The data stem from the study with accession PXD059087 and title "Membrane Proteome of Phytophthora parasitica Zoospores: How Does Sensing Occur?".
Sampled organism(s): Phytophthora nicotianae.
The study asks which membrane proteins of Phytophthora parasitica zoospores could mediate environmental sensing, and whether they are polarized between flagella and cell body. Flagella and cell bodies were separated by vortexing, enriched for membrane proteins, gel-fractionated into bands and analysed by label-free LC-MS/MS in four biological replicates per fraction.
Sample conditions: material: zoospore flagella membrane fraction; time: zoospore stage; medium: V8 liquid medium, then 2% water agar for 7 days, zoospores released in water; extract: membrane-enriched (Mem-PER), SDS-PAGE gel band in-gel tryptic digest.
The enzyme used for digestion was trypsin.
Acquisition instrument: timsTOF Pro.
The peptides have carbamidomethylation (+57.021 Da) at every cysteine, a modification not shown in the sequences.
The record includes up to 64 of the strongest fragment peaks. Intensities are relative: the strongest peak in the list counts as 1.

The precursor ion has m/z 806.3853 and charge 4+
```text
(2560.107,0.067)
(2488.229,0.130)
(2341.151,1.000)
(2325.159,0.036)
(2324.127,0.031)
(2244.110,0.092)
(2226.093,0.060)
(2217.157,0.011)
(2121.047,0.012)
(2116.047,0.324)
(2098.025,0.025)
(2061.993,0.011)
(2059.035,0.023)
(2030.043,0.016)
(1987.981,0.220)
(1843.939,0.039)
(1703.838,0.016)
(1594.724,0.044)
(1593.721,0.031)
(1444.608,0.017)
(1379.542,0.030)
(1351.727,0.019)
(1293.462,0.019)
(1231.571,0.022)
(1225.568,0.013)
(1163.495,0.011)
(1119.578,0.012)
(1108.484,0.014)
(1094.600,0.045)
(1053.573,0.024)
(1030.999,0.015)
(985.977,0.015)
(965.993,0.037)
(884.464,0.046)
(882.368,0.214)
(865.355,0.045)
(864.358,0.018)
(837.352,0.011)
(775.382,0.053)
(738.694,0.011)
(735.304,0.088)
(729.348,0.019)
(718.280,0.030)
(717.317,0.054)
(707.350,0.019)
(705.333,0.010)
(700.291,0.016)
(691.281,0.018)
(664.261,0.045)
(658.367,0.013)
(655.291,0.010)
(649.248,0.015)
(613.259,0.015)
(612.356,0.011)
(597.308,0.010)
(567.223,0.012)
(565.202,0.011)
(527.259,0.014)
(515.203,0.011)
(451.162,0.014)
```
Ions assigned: 658.37 [y(5)] | 884.46 [y(7)] | 1094.60 [y(9)] | 1351.73 [y(11)] | 1843.94 [y(15)] | 965.99 [y(16)^2] | 1987.98 [y(17)] | 2059.04 [y(18)] | 2116.05 [y(19)] | 2244.11 [y(20)] | 2341.15 [y(21)] | 2488.23 [y(22)] | 565.20 [b(5)] | 664.26 [b(6)] | 735.30 [b(7)] | 882.37 [b(8)] | 985.98 [y(17)-NH3^2] | 2098.03 [y(19)-H2O] | 2226.09 [y(20)-H2O] | 2324.13 [y(21)-NH3] | 718.28 [b(7)-NH3] | 864.36 [b(8)-H2O] | 865.36 [b(8)-NH3]
Leading candidate: SSEM(ox)NVAFPQGAGSDDYVEKPIPEQFVHK
P(correct): 0.99
PTMs: oxidation on M4 | Chemical formula: C142H212N36O48S | Calculated monoisotopic mass: 3221.4975 Da | Bond coverage: 14 of 28